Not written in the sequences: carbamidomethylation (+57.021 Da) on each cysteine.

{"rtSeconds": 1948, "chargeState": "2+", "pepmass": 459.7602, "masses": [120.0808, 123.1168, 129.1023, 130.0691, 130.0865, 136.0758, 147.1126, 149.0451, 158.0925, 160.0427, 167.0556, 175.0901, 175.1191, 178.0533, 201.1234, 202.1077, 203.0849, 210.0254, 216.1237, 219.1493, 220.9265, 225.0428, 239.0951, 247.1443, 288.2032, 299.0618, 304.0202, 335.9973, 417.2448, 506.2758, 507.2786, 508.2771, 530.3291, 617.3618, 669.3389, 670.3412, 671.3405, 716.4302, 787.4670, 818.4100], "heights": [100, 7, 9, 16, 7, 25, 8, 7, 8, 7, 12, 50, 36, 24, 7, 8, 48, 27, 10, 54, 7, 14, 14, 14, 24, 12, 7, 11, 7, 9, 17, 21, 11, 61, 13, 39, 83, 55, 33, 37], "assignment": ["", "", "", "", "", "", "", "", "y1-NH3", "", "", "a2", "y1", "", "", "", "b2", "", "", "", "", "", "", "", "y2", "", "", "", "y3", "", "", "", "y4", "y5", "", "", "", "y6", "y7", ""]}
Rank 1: MAVSLELR (confidence 99%)
Mods: none
Elemental formula: C39H71N11O12S
Intensity explained: 35%
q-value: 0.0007
Species: Homo sapiens
Neutral mass: 917.506 Da
Residues the ladder does not order: none

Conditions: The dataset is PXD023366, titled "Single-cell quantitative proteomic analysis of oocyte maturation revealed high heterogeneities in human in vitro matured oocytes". Sample origin: Homo sapiens. Conditions of this sample: material: oocyte (single cell); time: metaphase II; treatment: in vitro maturation. Protein cleavage by trypsin. The measurements used Q Exactive HF as the mass spectrometer and HCD for fragmentation.